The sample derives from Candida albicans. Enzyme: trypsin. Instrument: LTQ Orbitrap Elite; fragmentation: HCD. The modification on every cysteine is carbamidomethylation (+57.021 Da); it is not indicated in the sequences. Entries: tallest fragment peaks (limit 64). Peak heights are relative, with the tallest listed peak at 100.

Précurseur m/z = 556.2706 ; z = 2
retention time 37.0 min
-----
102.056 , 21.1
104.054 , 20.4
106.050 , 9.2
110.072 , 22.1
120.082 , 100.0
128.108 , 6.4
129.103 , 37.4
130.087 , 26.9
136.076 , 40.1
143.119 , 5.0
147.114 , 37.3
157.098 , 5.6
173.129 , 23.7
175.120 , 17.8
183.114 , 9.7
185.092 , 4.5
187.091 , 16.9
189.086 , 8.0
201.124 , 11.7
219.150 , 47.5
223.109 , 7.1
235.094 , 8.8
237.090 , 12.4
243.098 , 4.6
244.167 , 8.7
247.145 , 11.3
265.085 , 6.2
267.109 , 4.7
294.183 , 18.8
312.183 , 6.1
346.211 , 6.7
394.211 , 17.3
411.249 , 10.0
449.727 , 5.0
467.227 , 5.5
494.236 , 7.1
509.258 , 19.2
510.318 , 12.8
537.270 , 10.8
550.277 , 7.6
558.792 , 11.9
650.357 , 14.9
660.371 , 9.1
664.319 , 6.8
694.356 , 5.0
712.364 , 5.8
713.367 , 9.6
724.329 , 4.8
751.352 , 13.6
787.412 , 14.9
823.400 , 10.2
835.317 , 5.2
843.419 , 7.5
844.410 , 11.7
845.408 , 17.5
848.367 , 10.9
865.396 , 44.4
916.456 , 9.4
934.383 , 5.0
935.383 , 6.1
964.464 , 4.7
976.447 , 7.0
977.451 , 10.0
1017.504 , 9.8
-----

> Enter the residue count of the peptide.
9 residues.

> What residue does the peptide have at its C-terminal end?
R (arginine).

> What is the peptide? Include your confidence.
FVNSNFNNR (prob. 99%)

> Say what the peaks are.
120.082 imm(F), 175.120 y1, 219.150 a2, 247.145 b2, 550.277 y4, 664.319 y5, 751.352 y6, 848.367 y7-NH3, 865.396 y7, 964.464 y8

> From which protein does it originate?
Phospholipid scramblase (CAALFM_C504420WA, A0A1D8PNY1), residues 31 to 39.

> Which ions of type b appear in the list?
b2.